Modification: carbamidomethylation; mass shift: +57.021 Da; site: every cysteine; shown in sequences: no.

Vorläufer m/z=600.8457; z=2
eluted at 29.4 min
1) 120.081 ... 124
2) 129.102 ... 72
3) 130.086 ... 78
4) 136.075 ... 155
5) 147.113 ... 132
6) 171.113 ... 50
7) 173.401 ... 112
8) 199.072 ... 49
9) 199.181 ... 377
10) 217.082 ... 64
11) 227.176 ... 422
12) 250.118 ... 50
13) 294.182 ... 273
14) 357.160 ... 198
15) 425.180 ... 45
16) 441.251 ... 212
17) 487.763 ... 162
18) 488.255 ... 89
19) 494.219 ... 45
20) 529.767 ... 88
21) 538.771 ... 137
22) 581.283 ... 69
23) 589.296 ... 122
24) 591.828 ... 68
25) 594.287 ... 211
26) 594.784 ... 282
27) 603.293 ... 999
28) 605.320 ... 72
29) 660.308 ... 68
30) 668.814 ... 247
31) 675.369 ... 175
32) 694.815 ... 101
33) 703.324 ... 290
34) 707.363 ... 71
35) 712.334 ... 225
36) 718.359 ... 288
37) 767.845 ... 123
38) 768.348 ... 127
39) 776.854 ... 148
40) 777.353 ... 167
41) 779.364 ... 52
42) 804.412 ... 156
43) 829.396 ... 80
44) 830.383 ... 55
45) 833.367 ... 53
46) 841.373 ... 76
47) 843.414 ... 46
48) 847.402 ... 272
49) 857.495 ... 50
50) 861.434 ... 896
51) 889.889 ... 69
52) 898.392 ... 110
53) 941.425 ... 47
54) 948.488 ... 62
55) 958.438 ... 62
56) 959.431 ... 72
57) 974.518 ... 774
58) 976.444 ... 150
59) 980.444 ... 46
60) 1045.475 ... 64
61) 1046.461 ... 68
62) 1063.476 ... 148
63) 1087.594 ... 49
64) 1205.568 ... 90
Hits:
#1 LLIGEGSAELAK - almost certain
Mods: none; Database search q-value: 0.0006; Protein: Chromosome partition protein Smc (smc3, A0A0D8FR47); Residues: 396-407; Species: Ferrimicrobium acidiphilum; Measured neutral mass: 1199.677 Da; Residues the ladder does not order: G6-A11
Marked peaks: 129.102 is y1-H2O; 130.086 is y1-NH3; 147.113 is y1; 199.181 is a2; 227.176 is b2; 487.763 is y10++; 675.369 is y7; 804.412 is y8; 861.434 is y9; 974.518 is y10; 1087.594 is y11
Likely interfering peptide: CPVHERPVTEMSEENYFFK, 4+, precursor 600.53. Ions: 294.182 is y2; 357.160 is b3; 441.251 is y3; 494.219 is b4; 718.359 is y5; 779.364 is b6; 847.402 is y6; 976.444 is y7; 1063.476 is y8; 1205.568 is b10

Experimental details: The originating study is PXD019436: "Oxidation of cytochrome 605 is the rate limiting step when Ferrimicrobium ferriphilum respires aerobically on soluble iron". Source organism: Ferrimicrobium acidiphilum DSM 19497. Sample details: run type: fraction series; strain: DSM 19497; material: cells; fraction: basic reverse phase fraction 08. The proteins had been digested by trypsin. The instrument in this experiment was Orbitrap Fusion; ions were fragmented by HCD.